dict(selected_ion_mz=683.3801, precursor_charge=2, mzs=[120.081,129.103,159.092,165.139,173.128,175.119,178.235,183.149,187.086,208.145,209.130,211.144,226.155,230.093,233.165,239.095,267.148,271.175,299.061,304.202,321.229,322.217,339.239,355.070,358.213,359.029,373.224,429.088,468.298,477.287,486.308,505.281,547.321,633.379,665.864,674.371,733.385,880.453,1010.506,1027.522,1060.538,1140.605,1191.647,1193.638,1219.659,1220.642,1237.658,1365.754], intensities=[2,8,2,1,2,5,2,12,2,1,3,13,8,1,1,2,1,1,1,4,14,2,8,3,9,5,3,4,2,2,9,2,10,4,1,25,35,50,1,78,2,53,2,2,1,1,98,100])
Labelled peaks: 175.119 y1; 547.321 y5; 733.385 y7; 880.453 y8; 1027.522 y9; 1140.605 y10; 1237.658 y11; 226.155 b2; 339.239 b3; 486.308 b4; 633.379 b5; 1191.647 b11; 271.175 y2-NH3; 1219.659 y11-H2O; 1220.642 y11-NH3; 208.145 b2-H2O; 209.130 b2-NH3; 321.229 b3-H2O; 468.298 b4-H2O; 1060.538 b10-H2O; 674.371 prec-H2O^2+; 1365.754 prec; 183.149 PL-CO internal; 211.144 PL internal; 358.213 PLF internal; 505.281 PLFF internal; 120.081 F immonium
Candidate: KPLFFGEGTTLR, 0.99
Molecular formula: C64H100N16O17
Monoisotopic mass: 1364.7452 Da
Bond coverage: 7 of 11
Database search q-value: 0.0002
Precursor neutral mass: 1364.746 Da

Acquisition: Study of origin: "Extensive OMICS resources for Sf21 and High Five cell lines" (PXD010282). The study's record names Spodoptera frugiperda and Trichoplusia ni. Conditions of this sample: strain: High Five; material: cells; extract: tryptic peptides, high pH reversed-phase prefractionated; method: MaxQuant Andromeda peak list, HCD FTMS. Digestion of the proteins employed trypsin. These are deconvoluted peaks, so an ion of higher charge, the precursor included, can appear at its 1+ m/z.